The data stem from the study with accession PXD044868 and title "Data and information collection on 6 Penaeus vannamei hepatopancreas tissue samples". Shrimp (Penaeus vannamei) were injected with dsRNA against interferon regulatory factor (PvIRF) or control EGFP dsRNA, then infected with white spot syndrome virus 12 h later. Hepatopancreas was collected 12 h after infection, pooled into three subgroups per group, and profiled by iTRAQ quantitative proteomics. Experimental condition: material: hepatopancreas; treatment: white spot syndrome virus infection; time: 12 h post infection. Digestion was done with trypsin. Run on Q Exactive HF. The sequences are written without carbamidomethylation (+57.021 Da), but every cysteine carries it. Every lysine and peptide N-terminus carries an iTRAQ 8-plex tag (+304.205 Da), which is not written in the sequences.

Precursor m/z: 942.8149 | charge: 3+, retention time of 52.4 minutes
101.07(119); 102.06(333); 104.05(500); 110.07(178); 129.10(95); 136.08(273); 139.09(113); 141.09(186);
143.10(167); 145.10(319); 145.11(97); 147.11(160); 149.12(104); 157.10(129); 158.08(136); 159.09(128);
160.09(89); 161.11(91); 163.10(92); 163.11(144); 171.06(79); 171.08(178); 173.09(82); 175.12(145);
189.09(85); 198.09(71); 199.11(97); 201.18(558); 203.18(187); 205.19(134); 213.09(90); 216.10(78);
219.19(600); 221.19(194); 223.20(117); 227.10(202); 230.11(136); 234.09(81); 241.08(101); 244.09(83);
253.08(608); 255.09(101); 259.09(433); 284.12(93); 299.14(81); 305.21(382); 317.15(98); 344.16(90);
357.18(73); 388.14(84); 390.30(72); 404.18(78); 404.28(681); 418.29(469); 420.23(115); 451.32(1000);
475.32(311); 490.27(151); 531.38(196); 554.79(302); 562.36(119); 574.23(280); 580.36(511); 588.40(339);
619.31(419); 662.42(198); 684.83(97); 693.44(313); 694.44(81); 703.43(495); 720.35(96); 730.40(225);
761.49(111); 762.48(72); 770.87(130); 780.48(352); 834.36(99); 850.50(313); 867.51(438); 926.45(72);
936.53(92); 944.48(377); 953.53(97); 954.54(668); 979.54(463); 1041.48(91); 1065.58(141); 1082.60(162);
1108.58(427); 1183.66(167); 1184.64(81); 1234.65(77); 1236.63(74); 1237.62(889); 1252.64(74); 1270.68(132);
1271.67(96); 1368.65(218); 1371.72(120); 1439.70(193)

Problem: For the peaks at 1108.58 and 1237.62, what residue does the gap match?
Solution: The interval measures 129.04 and matches glutamate (E), residue mass 129.04.

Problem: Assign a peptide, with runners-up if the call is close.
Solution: VALDFEEEM(+15.99)ATSTQSSSLEK [99%]

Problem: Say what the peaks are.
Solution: 101.07 is imm Q, 102.06 is imm E, 104.05 is imm M, 171.08 is int TS-H2O, 173.09 is int AT, 189.09 is int TS, 198.09 is int QS-H2O, 216.10 is int QS, 230.11 is int TQ, 241.08 is int EE-H2O, 259.09 is int EE, 299.14 is int STQ-H2O, 317.15 is int STQ, 404.18 is int STQS, 404.28 is b1, 451.32 is y1, 475.32 is b2, 580.36 is y2, 588.40 is b3, 693.44 is y3, 703.43 is b4, 780.48 is y4, 850.50 is b5, 867.51 is y5, 936.53 is y6-H2O, 954.54 is y6, 979.54 is b6, 1065.58 is y7-NH3, 1082.60 is y7, 1108.58 is b7, 1183.66 is y8, 1237.62 is b8, 1270.68 is y9, 1371.72 is y10

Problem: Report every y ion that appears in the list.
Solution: y1, y2, y3, y4, y5, y6, y7, y8, y9 and y10.